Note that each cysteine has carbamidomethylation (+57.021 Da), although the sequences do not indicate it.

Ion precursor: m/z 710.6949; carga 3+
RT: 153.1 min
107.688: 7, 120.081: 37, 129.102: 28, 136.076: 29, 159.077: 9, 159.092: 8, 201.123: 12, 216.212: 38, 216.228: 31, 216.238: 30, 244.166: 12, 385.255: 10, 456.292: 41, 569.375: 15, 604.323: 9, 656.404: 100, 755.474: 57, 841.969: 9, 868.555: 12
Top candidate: GENM(+15.99)YNFFDKLVSIALPR (prob. 90%)
PTMs: oxidation on M4 | Monoisotopic mass: 2129.0616 Da | Precursor error: +0.6 ppm | Share of listed intensity explained: 67% | Observed mass: 2129.063 Da
Peak annotations:
107.688: 7 unknown, 120.081: 37 immonium F, 129.102: 28 unknown, 136.076: 29 immonium Y, 159.077: 9 a2, 159.092: 8 unknown, 201.123: 12 internal-SI, 216.212: 38 unknown, 216.228: 31 unknown, 216.238: 30 unknown, 244.166: 12 unknown, 385.255: 10 y3, 456.292: 41 y4, 569.375: 15 y5, 604.323: 9 unknown, 656.404: 100 y6, 755.474: 57 y7, 841.969: 9 y14 2+, 868.555: 12 y8

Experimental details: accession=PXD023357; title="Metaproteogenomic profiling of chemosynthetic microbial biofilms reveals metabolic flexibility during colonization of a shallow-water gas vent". The peptides come from proteins digested with trypsin.